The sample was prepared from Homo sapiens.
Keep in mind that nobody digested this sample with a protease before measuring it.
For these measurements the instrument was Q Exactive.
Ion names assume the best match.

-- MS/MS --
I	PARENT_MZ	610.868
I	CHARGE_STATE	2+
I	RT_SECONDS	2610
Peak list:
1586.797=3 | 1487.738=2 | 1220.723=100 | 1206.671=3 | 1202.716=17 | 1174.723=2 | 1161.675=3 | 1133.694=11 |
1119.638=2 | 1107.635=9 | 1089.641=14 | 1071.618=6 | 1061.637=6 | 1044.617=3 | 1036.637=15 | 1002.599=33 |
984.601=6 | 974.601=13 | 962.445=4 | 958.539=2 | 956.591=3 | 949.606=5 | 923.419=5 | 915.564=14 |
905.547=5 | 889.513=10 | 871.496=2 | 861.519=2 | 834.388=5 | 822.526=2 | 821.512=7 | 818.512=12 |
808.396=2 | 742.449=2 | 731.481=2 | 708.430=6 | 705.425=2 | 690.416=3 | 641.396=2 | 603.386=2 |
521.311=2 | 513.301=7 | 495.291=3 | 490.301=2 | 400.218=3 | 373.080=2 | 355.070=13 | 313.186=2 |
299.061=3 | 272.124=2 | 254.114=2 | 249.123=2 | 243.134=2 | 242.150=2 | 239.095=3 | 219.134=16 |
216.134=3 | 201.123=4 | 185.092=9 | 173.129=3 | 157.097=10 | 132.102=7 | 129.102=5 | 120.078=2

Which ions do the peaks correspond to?
132.102 = y1 +L | 219.134 = y2 +S | 708.430 = y6 | 821.512 = y7 +I | 949.606 = y8 +K | 1036.637 = y9 +S | 1133.694 = y10 +P | 185.092 = b2 +SP | 272.124 = b3 +S | 400.218 = b4 +K | 513.301 = b5 +I | 641.396 = b6 +K | 742.449 = b7 +T | 889.513 = b8 +F | 1002.599 = b9 +L | 201.123 = y2-H2O | 690.416 = y6-H2O | 254.114 = b3-H2O | 495.291 = b5-H2O | 871.496 = b8-H2O | 1071.618 = b10-H2O | 157.097 = a2 | 861.519 = a8 | 974.601 = a9 | 1220.723 = parent | 216.134 = internal-SK | 249.123 = internal-TF | 313.186 = internal-PSK | 490.301 = internal-IKTF | 120.078 = imm F

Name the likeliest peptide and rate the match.
SPSKIKTFLSL - 99%

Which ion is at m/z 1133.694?
Peak m/z 1133.694 -> y10: the last 10 residues (PSKIKTFLSL), charge 1+.

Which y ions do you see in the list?
y1, y2, y6, y7, y8, y9 and y10.

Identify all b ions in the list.
b2, b3, b4, b5, b6, b7, b8 and b9.